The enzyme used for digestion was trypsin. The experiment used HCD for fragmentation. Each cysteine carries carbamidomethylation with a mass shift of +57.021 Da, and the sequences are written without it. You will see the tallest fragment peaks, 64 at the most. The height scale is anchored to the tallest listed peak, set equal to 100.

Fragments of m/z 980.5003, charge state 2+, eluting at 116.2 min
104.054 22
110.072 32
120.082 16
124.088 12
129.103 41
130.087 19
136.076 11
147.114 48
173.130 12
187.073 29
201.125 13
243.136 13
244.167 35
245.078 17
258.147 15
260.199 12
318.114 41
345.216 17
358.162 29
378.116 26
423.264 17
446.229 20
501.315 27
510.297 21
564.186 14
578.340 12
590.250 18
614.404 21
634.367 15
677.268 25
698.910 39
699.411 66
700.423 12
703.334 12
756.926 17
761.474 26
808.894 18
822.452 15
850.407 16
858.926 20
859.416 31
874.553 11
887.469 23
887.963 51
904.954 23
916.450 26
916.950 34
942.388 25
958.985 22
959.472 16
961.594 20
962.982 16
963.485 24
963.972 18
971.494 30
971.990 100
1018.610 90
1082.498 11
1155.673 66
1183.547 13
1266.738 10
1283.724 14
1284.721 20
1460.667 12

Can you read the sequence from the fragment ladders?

Since the precursor at m/z 980.5003 has charge 2+, its neutral mass is 1958.986 Da.

Series: y; read from: C-terminus; start: water plus a proton (19.018):
y1 147.114: +128.096 = K
y2 244.167: +97.053 = P
y3 345.216: +101.049 = T
y4 501.315: +156.099 = R
y5 614.404: +113.089 = L/I
y6 761.474: +147.070 = F
y7 874.553: +113.079 = L/I
y8 961.594: +87.041 = S
y9 1018.610: +57.016 = G
y10 1155.673: +137.063 = H
y11 1283.724: +128.051 = Q
Difference between MH+ and the last y ion: 676.27 = a gap that this step does not resolve

b series, reading in from the N-terminus, initial value a proton (1.007):
b 187.073: +186.066 = a mass that would fit W, or A + D, or E + G
b 318.114: +131.041 = M
b 564.186: +246.072 = a mass that would fit D + M
b 677.268: +113.082 = L/I
b 942.388: +265.120 = a mass that would fit H + Q

Combined: {186.066}M{246.072}LQHGSLFLRTPK. These steps give only the mass of each gap. Leu and Ile weigh the same, so both are written L.

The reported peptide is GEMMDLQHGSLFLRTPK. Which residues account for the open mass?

186.066: GE, 186.064 by calculation
246.072: MD, 246.067 by calculation
Whole peptide: calculated 1958.971 Da, measured 1958.986.

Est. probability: 99%
Identified fragments: 104.05 = M immonium | 110.07 = H immonium | 120.08 = F immonium | 129.10 = y1-H2O | 130.09 = y1-NH3 | 147.11 = y1 | 173.13 = int(SL-CO) | 187.07 = b2 | 201.13 = int(SL) | 244.17 = y2 | 258.15 = int(GSL) | 318.11 = b3 | 345.22 = y3 | 378.12 = int(MMD) | 501.32 = y4 | 564.19 = b5 | 578.34 = y10^2 | 614.40 = y5 | 677.27 = b6 | 698.91 = y12^2 | 699.41 = y12^2 13C | 761.47 = y6 | 850.41 = b15-NH3^2 | 858.93 = b15^2 | 874.55 = y7 | 887.47 = y15^2 | 942.39 = b8 | 961.59 = y8 | 971.49 = parent-H2O^2 | 971.99 = parent-NH3^2 | 1018.61 = y9 | 1155.67 = y10 | 1283.72 = y11 | 1284.72 = y11 13C